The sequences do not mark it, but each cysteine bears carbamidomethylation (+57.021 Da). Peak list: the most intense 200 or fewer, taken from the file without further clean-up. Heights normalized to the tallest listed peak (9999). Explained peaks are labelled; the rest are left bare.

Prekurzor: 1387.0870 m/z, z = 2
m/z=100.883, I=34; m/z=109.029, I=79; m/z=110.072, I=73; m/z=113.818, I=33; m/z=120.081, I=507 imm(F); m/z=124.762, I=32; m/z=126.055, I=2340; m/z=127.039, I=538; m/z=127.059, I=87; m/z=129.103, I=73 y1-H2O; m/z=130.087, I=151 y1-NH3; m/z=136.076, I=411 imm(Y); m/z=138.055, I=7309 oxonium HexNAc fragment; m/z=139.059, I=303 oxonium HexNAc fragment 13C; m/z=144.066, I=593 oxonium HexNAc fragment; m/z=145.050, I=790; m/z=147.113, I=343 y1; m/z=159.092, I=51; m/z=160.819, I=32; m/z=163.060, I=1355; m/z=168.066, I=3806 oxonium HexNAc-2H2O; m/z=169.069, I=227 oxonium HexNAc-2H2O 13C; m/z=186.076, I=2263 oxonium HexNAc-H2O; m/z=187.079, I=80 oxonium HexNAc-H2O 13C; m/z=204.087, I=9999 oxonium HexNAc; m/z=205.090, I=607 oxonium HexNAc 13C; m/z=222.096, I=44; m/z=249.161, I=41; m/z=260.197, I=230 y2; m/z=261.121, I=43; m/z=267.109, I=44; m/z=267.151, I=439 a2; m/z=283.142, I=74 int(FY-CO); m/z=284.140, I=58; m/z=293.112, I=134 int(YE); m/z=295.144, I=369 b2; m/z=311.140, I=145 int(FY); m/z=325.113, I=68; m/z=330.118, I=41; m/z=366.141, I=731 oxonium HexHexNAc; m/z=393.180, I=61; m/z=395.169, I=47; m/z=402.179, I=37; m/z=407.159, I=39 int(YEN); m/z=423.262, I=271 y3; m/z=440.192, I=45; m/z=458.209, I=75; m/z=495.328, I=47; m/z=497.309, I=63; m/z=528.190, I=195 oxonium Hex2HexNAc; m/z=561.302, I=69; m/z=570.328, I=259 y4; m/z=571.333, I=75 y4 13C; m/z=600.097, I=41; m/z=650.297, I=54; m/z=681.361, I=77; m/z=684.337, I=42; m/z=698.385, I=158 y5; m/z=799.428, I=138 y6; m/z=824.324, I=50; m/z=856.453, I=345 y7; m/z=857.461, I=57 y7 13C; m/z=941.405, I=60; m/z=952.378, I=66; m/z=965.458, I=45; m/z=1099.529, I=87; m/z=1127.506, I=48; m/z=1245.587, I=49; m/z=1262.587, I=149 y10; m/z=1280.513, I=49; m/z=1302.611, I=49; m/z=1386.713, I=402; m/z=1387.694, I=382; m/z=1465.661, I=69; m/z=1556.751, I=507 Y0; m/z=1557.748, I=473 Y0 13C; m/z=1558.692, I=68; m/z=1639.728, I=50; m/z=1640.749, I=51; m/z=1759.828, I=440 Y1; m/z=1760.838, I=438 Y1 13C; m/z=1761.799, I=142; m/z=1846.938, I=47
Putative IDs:
1. FFYEN[Glycan:HexNAc2Hex5]GTQFYIK | 0.90
Molecular formula: C123H177N17O55; Cleavages seen: 8 of 11; Protein: 1,3-beta-glucanosyltransferase (gel-3, Q1K677); Position in protein: 32-43

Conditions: Sample origin: Neurospora crassa. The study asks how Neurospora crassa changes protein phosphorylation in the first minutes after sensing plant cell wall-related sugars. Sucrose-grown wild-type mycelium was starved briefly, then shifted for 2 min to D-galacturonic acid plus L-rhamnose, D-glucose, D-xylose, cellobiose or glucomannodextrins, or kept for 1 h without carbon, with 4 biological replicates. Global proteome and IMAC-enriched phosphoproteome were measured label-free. Conditions of this sample: strain: FGSC 2489; genotype: wild type; medium: Vogel's salts, pre-grown on 2% sucrose; treatment: D-galacturonic acid + L-rhamnose; dose: 1 mM each; time: 2 minute. The protease here was trypsin. MS used: Q Exactive.